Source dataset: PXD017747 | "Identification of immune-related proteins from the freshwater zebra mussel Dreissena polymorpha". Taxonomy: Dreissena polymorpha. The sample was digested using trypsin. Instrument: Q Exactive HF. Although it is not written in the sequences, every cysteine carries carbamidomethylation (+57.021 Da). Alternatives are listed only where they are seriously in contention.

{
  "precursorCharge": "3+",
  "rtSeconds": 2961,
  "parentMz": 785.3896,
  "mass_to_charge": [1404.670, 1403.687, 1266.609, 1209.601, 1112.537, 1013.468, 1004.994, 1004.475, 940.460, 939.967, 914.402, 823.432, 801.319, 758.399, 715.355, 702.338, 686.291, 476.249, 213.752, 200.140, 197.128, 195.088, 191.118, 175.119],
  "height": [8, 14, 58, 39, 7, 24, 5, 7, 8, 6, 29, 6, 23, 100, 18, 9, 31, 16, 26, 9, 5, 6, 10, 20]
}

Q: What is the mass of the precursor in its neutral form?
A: By the relation M = (m/z − 1.00728) × 3, M is 2353.147 Da.

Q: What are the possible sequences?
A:
1) FAKEYALQHGPVVIDCSTYR: 0.99

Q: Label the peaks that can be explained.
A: y(1) +R = 175.119, y(5) = 686.291, y(6) +D = 801.319, y(7) +I = 914.402, y(8) +V = 1013.468, y(9) +V = 1112.537, y(10) +P = 1209.601, y(11) +G = 1266.609, y(12)++ +H = 702.338, y(16)++ = 939.967, y(17)++ +E = 1004.475, b(4) = 476.249, b(7) +YAL = 823.432, a(2) = 191.118, int. HG = 195.088, int. PV = 197.128, int. AK = 200.140

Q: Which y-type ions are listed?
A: y1, y5, y6, y7, y8, y9, y10, y11, y12, y16 and y17.